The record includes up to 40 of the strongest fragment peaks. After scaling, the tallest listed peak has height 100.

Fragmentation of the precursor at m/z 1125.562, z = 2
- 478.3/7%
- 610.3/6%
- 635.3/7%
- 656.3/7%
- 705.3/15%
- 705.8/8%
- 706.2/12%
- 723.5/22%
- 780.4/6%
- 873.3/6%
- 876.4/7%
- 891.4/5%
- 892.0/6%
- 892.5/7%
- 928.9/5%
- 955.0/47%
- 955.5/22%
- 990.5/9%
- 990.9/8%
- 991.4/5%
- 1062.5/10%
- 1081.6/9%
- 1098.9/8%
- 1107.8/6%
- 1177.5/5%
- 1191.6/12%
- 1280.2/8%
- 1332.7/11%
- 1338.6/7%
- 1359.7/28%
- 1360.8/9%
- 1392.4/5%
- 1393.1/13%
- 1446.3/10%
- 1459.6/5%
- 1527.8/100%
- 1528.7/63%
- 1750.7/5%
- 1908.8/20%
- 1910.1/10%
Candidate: GAAAAPNGLPAPAESGSGGWASVVR (0.90)
Calculated monoisotopic mass: 2249.1189 Da; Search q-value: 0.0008; Taxon: Prymnesium parvum; Measured neutral mass: 2249.109 Da; Residues the ladder does not order: G1-A4, P6-G8, P10-A11, P12-A13, S15-G16, S17-R25
Peak assignments: 610.3: b8+, 705.3: b9-H2O+, 723.5: b9+, 873.3: b11-H2O+, 891.4: b11+, 955.0: y20++, 990.5: y21++, 1062.5: y11+, 1191.6: y12+, 1332.7: b16+, 1359.7: y14+, 1360.8: y14+ 13C, 1459.6: b18-NH3+, 1527.8: y16+, 1528.7: y16+ 13C, 1908.8: y20+

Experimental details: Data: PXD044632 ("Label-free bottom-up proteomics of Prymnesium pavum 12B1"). Sample: Prymnesium parvum. Recorded for this sample: strain: 12B1; material: lyophilized cell pellet; extract: tryptic peptides (urea/SDS lysate). Digested with trypsin. Acquired on Orbitrap Fusion with CID. Fragments were measured at unit resolution, so match them within 0.5 m/z.